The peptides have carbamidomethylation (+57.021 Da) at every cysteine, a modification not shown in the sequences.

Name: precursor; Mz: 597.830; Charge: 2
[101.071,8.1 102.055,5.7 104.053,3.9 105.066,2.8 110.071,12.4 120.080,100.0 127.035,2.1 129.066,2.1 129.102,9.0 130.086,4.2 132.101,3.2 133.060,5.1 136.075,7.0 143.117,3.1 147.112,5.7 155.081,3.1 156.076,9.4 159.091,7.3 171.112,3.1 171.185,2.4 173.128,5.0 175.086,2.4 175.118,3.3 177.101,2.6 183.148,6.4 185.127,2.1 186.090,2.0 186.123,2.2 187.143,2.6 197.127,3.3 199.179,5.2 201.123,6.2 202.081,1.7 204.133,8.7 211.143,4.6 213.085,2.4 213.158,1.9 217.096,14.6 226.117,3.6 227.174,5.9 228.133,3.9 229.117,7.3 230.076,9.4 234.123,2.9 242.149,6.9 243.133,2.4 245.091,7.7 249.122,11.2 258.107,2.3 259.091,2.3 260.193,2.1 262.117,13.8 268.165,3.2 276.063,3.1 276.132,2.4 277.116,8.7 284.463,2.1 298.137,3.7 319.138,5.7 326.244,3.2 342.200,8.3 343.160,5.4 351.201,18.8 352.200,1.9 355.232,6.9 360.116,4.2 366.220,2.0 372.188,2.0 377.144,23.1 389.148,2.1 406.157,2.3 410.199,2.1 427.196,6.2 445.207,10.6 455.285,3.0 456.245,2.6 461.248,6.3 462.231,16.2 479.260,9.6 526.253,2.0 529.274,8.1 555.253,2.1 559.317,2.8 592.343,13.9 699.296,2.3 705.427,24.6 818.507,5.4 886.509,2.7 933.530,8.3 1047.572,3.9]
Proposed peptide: FNDILLQFGK, probability 99%
PTMs: none
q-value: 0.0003
Source protein: Dynein heavy chain 10, axonemal-like (LOC116304786, A0A6P8IU36)
Order not fixed by the main ion series: none
Marked peaks: 120.080 [Imm-F], 705.427 [y(6)], 377.144 [b(3)], 351.201 [y(3)], 462.231 [y(4)-NH3], 592.343 [y(5)], 262.117 [b(2)], 479.260 [y(4)], 230.076 [ND internal], 129.102 [y(1)-H2O], 204.133 [y(2)], 342.200 [DIL internal], 933.530 [y(8)], 101.071 [Imm-Q], 245.091 [b(2)-NH3], 229.117 [DI internal], 355.232 [LLQ internal], 242.149 [LQ internal], 461.248 [y(4)-H2O], 201.123 [DI-CO internal], 227.174 [IL internal], 147.112 [y(1)], 343.160 [NDI internal], 818.507 [y(7)], 199.179 [IL-CO internal], 130.086 [y(1)-NH3], 360.116 [b(3)-NH3], 1047.572 [y(9)], 455.285 [DILL internal], 234.123 [a(2)], 456.245 [NDIL internal], 276.132 [QF internal], 186.123 [y(2)-H2O], 202.081 [ND-CO internal]

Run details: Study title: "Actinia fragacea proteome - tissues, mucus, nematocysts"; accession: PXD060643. Species of origin: Actinia fragacea. Sample conditions: extract: SDT buffer protein extract, trypsin digest. Digestion enzyme: trypsin. Spectra were acquired on Q Exactive HF.